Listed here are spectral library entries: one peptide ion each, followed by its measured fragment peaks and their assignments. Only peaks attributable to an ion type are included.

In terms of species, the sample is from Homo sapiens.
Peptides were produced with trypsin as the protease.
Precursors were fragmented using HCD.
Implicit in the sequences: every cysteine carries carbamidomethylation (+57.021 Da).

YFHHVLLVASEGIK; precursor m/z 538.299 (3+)
ion at 110.072, 0.14 imm H; ion at 120.081, 0.14 imm F; ion at 129.103, 0.08 y1-H2O; ion at 130.087, 0.08 y1-NH3; ion at 136.076, 0.45 imm Y; ion at 147.113, 0.15 y1; ion at 185.165, 0.28 int VL-CO; ion at 213.160, 0.11 int VL; ion at 274.103, 0.11 int SEG; ion at 275.126, 0.11 int HH
ion at 283.144, 0.18 a2; ion at 317.219, 0.22 y3; ion at 342.666, 0.12 b5²⁺; ion at 345.141, 0.09 int ASEG; ion at 399.209, 0.31 b6²⁺; ion at 446.262, 0.09 y4; ion at 448.198, 0.15 b3; ion at 455.750, 0.21 b7²⁺; ion at 533.294, 0.40 y5; ion at 557.260, 0.14 a4
ion at 585.257, 0.30 b4; ion at 604.330, 1.00 y6; ion at 651.880, 0.08 y12²⁺; ion at 656.330, 0.09 a5; ion at 684.325, 0.51 b5; ion at 703.399, 0.73 y7; ion at 797.410, 0.45 b6; ion at 816.482, 0.41 y8; ion at 910.494, 0.23 b7; ion at 929.566, 0.12 y9
ion at 1028.631, 0.06 y10
Confidence in the match: 99%

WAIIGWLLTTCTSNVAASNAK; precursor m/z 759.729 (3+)
ion at 129.102, 0.89 y1-H2O; ion at 130.086, 0.32 y1-NH3; ion at 147.112, 0.44 y1; ion at 159.091, 0.70 imm W; ion at 201.123, 0.40 y2-NH3; ion at 230.130, 0.34 a2; ion at 242.149, 0.26 int VAA; ion at 258.124, 1.00 b2; ion at 357.191, 0.31 int IGW; ion at 371.206, 0.34 b3
ion at 419.224, 0.38 y4; ion at 490.262, 0.44 y5; ion at 561.300, 0.86 y6; ion at 660.372, 0.26 y7; ion at 727.391, 0.25 b6; ion at 861.446, 0.28 y9; ion at 962.493, 0.24 y10
Confidence in the match: 99%